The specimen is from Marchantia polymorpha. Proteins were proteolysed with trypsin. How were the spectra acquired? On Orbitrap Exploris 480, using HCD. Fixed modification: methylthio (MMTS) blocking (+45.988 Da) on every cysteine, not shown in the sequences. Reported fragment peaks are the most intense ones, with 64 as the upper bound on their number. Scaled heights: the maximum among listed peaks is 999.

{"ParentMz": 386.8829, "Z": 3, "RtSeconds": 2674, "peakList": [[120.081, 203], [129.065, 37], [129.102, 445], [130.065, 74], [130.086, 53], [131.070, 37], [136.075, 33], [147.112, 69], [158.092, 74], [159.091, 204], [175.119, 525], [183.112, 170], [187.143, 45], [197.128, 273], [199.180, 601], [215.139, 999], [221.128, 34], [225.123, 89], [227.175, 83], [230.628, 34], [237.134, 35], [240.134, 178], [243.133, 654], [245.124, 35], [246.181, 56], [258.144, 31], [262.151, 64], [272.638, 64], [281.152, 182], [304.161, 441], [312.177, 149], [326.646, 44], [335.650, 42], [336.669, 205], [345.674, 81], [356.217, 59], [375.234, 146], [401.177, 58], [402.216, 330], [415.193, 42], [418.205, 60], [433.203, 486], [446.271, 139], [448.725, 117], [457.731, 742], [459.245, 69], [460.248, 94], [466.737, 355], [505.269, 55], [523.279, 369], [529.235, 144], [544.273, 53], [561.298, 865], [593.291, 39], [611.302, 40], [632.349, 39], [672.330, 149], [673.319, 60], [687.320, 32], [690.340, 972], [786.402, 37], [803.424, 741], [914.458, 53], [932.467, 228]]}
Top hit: LLELEKEER
Certainty: 99%
Lower-ranked matches: n/a
PTMs: none | Formula: C50H87N13O18 | Theoretical neutral mass: 1157.6292 Da | Explained intensity: 75% | Backbone bonds with an ion: 8 of 8 | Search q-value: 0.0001 | Organism: Marchantia polymorpha | Observed mass: 1157.627 Da | Order not fixed by the main ion series: none
Matched peaks:
y(1)-NH3 158.092
y(1) 175.119
a(2) 199.180
int(LE-CO) 215.139
int(LE-H2O) 225.123
b(2) 227.175
int(EK-H2O) 240.134
int(LE) 243.133
int(EK) 258.144
y(4)-NH3 2+ 272.638
y(4) 2+ 281.152
y(2) 304.161
y(5)-H2O 2+ 336.669
y(5) 2+ 345.674
b(3) 356.217
y(6) 2+ 402.216
y(3)-H2O 415.193
y(3) 433.203
y(7)-H2O 2+ 457.731
y(7) 2+ 466.737
y(8) 2+ 523.279
y(4)-NH3 544.273
y(4) 561.298
y(5)-H2O 672.330
y(5)-NH3 673.319
y(5) 690.340
y(6)-NH3 786.402
y(6) 803.424
y(7)-H2O 914.458
y(7) 932.467